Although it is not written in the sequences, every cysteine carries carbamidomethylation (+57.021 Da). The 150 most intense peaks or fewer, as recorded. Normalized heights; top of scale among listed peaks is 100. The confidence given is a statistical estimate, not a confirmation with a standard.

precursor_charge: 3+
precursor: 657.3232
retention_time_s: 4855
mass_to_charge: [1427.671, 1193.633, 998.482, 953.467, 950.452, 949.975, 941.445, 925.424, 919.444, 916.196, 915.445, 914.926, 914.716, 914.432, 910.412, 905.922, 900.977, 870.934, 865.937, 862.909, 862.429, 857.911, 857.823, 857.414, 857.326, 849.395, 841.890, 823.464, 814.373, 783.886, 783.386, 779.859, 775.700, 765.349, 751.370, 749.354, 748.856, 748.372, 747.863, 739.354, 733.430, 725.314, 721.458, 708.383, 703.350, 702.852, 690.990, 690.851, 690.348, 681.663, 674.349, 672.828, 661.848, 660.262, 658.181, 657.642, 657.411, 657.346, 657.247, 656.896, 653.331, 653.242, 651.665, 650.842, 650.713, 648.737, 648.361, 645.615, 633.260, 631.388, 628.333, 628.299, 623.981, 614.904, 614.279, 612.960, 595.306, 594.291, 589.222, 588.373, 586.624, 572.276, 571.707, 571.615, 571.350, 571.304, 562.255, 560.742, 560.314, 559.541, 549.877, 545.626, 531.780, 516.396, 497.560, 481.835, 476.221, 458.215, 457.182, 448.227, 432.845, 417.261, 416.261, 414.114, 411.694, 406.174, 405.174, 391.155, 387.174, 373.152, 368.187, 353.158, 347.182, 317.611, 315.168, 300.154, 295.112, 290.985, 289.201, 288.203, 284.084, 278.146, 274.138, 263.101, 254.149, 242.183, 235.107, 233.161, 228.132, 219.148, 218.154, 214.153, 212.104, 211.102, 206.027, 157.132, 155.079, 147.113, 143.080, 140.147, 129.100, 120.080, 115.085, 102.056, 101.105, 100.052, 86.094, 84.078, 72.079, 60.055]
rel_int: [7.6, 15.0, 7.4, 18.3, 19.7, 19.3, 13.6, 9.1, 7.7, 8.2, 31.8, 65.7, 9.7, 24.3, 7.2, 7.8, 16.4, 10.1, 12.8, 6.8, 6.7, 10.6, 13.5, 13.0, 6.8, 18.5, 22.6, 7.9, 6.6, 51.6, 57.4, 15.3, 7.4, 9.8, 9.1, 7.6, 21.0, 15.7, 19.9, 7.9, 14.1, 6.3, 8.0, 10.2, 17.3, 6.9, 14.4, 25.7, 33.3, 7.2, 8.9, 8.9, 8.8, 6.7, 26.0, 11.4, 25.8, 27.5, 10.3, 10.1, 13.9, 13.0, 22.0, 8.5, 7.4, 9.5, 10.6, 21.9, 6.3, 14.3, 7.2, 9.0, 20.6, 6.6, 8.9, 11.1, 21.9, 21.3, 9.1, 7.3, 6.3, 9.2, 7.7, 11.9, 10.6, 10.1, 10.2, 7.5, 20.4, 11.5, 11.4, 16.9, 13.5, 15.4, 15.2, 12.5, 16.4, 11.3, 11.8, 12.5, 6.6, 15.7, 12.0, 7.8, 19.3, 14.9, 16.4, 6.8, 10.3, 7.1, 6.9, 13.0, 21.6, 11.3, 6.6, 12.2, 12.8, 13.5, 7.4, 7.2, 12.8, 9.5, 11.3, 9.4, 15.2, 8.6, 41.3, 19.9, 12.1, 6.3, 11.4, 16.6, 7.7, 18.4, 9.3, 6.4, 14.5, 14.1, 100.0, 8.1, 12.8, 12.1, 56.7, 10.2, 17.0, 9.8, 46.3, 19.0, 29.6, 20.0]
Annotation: 288.203 [y2], 448.227 [y3], 595.306 [y4], 708.383 [y5], 1193.633 [y9], 661.848 [y10^2], 690.348 [y11^2], 747.863 [y12^2], 783.386 [y13^2], 571.615 [y14^3], 914.432 [y15^2], 143.080 [b2], 405.174 [b4], 476.221 [b5], 531.780 [y8-18^2], 653.331 [y10-17^2], 739.354 [y12-17^2], 905.922 [y15-17^2], 941.445 [y16-17^2], 115.085 [a2], 300.154 [int(GEL)], 86.094 [immonium L/I], 101.105 [immonium K], 102.056 [immonium E], 120.080 [immonium F], 690.851 [y11^2 M+1], 783.886 [y13^2 M+1]
Proposed peptides:
1. AADFADGELKDELFCIR (prob. 0.90)
Calculated monoisotopic mass: 1968.9251 Da
Precursor error: +11.5 ppm
Share of listed intensity explained: 29%
Bonds covered: 11 of 16
Protein: Ran-binding protein 1-b-like protein (L484_007590, W9RUR3)
Position in protein: 121-137
Observed mass: 1968.948 Da

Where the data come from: In terms of species, the sample is from Morus alba. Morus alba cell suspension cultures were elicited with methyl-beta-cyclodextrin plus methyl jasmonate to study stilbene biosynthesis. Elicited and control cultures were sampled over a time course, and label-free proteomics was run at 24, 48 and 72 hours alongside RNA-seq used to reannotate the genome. The sample: material: suspension culture cells; extract: total protein, phenol extraction, tryptic digest. Protease used: trypsin. Precursors were fragmented using CID; instrument: 6550 iFunnel Q-TOF LC/MS.